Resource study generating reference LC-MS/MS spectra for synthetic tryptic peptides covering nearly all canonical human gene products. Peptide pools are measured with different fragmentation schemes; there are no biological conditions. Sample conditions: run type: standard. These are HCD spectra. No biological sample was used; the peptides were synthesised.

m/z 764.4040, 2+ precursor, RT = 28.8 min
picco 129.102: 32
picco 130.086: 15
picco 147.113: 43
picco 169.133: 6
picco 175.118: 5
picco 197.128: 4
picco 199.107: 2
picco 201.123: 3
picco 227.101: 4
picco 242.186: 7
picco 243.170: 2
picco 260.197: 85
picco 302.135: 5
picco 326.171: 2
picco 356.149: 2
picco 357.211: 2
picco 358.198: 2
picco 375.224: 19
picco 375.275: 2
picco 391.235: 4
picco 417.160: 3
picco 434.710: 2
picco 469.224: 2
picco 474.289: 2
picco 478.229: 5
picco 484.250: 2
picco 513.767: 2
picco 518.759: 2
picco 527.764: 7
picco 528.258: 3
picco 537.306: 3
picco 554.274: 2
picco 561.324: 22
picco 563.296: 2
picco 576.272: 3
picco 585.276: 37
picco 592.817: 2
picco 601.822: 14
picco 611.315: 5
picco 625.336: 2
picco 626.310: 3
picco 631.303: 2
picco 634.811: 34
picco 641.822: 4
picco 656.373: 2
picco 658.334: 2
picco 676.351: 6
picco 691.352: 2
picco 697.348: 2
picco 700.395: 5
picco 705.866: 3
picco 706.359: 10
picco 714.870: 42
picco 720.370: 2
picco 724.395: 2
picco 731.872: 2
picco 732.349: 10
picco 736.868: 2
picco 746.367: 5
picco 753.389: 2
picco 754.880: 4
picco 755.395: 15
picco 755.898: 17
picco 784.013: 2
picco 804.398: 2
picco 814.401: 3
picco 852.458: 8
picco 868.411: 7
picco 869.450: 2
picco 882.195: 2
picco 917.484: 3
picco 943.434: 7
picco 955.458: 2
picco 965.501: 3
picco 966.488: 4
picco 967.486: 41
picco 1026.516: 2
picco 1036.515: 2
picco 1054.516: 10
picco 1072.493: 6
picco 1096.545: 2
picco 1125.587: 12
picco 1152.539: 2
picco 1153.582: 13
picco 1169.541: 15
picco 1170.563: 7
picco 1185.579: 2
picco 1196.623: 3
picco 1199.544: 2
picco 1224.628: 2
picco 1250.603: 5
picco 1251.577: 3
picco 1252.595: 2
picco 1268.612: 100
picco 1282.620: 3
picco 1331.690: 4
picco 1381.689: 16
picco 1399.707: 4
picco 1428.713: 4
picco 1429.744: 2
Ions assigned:
m/z 147.113: y1
m/z 260.197: y2
m/z 375.224: y3
m/z 474.289: y4
m/z 561.324: y5
m/z 676.351: y6
m/z 537.306: y9(2+)
m/z 601.822: y10(2+)
m/z 1331.690: y11
m/z 714.870: y12(2+)
m/z 197.128: b2
m/z 326.171: b3
m/z 611.315: b5
m/z 724.395: b6
m/z 852.458: b7
m/z 967.486: b8
m/z 484.250: b8(2+)
m/z 1054.516: b9
m/z 527.764: b9(2+)
m/z 1153.582: b10
m/z 1268.612: b11
m/z 634.811: b11(2+)
m/z 1381.689: b12
m/z 691.352: b12(2+)
m/z 129.102: y1-H2O
m/z 130.086: y1-NH3
m/z 242.186: y2-H2O
m/z 243.170: y2-NH3
m/z 357.211: y3-H2O
m/z 358.198: y3-NH3
m/z 658.334: y6-H2O
m/z 592.817: y10-H2O(2+)
m/z 705.866: y12-H2O(2+)
m/z 706.359: y12-NH3(2+)
m/z 1036.515: b9-H2O
m/z 518.759: b9-H2O(2+)
m/z 1250.603: b11-H2O
m/z 1251.577: b11-NH3
m/z 169.133: a2
m/z 1026.516: a9
m/z 1125.587: a10
m/z 755.395: precursor-H2O(2+)
m/z 755.898: precursor-NH3(2+)
m/z 199.107: PE-CO internal
m/z 227.101: PE internal
m/z 302.135: DSV internal
m/z 417.160: DSVD internal
m/z 753.389: PEERLQ internal
Best hit: VPEERLQDSVDLK (almost certain, 99%)
Monoisotopic mass: 1526.7940 Da
Matched intensity: 75%
Bonds covered: 12 of 12
Neutral mass: 1526.793 Da
Stretches of unproven order: none